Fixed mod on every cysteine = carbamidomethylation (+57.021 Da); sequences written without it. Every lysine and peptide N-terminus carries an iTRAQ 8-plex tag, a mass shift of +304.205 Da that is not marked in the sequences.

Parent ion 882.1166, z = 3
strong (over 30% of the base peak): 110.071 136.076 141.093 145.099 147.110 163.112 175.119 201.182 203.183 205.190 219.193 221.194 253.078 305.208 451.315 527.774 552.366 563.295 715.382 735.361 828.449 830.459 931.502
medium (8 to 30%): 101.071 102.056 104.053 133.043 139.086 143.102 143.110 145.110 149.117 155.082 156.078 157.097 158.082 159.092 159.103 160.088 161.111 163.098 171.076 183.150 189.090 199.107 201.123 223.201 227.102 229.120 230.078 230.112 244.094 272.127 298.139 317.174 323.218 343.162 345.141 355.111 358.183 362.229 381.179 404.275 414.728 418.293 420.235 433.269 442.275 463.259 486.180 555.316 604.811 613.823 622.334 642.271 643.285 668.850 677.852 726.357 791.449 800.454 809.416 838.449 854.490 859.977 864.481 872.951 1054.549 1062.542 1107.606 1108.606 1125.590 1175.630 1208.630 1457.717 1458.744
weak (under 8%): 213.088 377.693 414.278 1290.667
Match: HTGDLPEATQDLMTDYTK, 99%
Molecular formula: C100[13C]14H182N28[15N]2O39S
Calculated monoisotopic mass: 2643.3312 Da
Precursor error: -1.2 ppm
Taxon: Penaeus vannamei
Measured neutral mass: 2643.328 Da
Residues the ladder does not order: T2-D4, D15-Y16
Annotation: 451.315 (y1+), 552.366 (y2+), 830.459 (y4+), 931.502 (y5+), 1062.542 (y6+), 1175.630 (y7+), 1290.667 (y8+), 442.275 (b1+), 715.382 (b4+), 358.183 (b4++), 828.449 (b5+), 414.728 (b5++), 463.259 (b6++), 1054.549 (b7+), 527.774 (b7++), 1125.590 (b8+), 563.295 (b8++), 613.823 (b9++), 677.852 (b10++), 735.361 (b11++), 1208.630 (b9-H2O+), 604.811 (b9-H2O++), 668.850 (b10-H2O++), 726.357 (b11-H2O++), 414.278 (a1+), 800.454 (a5+), 298.139 (PEA internal), 345.141 (TQD internal), 642.271 (PEATQD internal), 101.071 (Imm-Q), 102.056 (Imm-E), 104.053 (Imm-M), 110.071 (Imm-H), 136.076 (Imm-Y)

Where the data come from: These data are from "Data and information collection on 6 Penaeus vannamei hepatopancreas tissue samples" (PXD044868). The sample was taken from Penaeus vannamei. Enzymatic digestion was performed using trypsin. Acquired on Q Exactive HF.